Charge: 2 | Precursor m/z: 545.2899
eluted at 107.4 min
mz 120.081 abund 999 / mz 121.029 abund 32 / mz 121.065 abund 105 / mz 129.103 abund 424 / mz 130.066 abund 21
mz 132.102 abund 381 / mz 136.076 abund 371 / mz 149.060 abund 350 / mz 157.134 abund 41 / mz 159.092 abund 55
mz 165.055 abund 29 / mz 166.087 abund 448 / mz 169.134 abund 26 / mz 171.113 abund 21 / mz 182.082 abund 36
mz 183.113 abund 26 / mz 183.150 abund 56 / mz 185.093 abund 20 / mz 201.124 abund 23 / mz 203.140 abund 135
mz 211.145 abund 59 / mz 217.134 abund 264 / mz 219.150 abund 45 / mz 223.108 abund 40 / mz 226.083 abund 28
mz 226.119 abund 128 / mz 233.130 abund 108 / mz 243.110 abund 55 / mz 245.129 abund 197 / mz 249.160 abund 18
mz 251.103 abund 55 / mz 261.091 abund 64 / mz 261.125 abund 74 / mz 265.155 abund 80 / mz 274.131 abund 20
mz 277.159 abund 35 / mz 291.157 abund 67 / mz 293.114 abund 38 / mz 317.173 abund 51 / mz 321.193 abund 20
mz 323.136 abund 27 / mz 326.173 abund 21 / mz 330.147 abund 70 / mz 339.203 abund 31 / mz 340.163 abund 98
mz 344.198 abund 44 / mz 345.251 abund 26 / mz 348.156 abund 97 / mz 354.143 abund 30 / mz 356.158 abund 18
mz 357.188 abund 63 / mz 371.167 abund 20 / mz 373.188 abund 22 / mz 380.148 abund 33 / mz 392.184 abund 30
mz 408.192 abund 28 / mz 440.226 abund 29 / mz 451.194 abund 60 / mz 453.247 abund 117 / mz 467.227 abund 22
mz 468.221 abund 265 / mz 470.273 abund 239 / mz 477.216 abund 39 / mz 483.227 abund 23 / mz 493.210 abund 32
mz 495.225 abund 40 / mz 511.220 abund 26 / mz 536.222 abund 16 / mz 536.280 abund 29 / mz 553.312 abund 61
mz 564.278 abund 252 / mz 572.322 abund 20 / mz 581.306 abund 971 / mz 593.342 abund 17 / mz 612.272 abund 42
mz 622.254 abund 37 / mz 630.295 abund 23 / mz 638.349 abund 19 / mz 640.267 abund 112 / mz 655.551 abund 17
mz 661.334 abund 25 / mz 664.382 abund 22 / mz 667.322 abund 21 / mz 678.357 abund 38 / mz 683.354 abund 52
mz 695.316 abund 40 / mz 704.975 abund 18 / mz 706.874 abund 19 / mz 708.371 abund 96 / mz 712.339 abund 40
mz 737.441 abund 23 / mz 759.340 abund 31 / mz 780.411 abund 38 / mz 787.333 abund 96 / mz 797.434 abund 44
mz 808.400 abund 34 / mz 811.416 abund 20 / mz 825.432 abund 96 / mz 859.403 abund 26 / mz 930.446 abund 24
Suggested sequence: LPQNQPFVF
Probability correct: 99%
Mods: none; Elemental formula: C53H76N12O13; Monoisotopic mass: 1088.5655 Da; Cleavages seen: 7 of 8; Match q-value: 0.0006; Protein: Peptidyl-prolyl cis-trans isomerase FKBP2 (FKBP2, P26885); Residues: 70-78; Protein's organism: Homo sapiens; Residues the ladder does not order: L1-P2
Matched peaks: 120.081: imm F | 581.306: b5 | 166.087: y1 | 468.221: internal PQNQ | 564.278: b5-17 | 453.247: b4 | 340.163: internal PQN | 825.432: b7 | 265.155: y2 | 553.312: a5 | 211.145: b2 | 183.150: a2 | 797.434: a7 | 344.198: internal PFV | 712.339: internal PQNQPF | 678.357: b6 | 808.400: b7-17 | 339.203: b3 | 661.334: b6-17 | 373.188: internal QPF | 371.167: internal QNQ | 321.193: b3-18

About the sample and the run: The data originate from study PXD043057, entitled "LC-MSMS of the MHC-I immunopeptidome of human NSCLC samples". Organism of origin: Homo sapiens. The sample: material: lung tumor tissue; clinical group: non-small cell lung carcinoma; extract: MHC class I immunoprecipitation (W6/32), eluted peptides. There was no protease digestion in this experiment. Instrument for these spectra: orbitrap.